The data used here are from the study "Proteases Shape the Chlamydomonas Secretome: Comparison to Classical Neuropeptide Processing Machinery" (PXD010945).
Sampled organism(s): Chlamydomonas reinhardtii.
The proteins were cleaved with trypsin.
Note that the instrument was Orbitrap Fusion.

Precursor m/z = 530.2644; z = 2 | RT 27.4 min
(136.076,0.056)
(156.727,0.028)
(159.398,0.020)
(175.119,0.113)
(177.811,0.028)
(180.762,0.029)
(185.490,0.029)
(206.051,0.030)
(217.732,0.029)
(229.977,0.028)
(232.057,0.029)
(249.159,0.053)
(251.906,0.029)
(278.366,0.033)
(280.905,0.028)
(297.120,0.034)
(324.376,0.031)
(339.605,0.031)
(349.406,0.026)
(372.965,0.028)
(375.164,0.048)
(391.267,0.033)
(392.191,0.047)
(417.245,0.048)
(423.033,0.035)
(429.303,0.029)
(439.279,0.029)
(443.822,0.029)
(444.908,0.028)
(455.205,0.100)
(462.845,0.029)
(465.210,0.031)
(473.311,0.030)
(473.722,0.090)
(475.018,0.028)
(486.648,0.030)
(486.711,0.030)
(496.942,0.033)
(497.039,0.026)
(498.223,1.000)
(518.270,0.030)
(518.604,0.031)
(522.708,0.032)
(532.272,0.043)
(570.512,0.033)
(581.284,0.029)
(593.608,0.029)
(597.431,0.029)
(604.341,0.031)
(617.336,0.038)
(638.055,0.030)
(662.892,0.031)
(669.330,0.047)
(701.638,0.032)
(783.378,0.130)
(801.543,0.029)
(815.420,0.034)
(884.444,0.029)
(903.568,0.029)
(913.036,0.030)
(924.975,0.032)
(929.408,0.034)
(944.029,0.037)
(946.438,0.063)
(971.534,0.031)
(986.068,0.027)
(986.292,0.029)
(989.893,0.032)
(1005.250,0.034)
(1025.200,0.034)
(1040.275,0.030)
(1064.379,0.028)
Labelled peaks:
136.076	imm(Y)
175.119	y1+
249.159	a2+
392.191	y6++
417.245	y3+
465.210	y7-NH3++
473.722	y7++
532.272	y4+
669.330	y5+
783.378	y6+
929.408	y7-NH3+
946.438	y7+
ID: IYNHDLER [99%]
Elemental formula: C46H70N14O15 | Calculated monoisotopic mass: 1058.5145 Da | Share of listed intensity explained: 21% | Cleavages seen: 6 of 7 | Protein: Prefoldin subunit 3 (CHLRE_06g261650v5, A8HXD3) | Protein positions: 173-180 | Observed mass: 1058.514 Da | Residues whose order the peaks leave open: L6-E7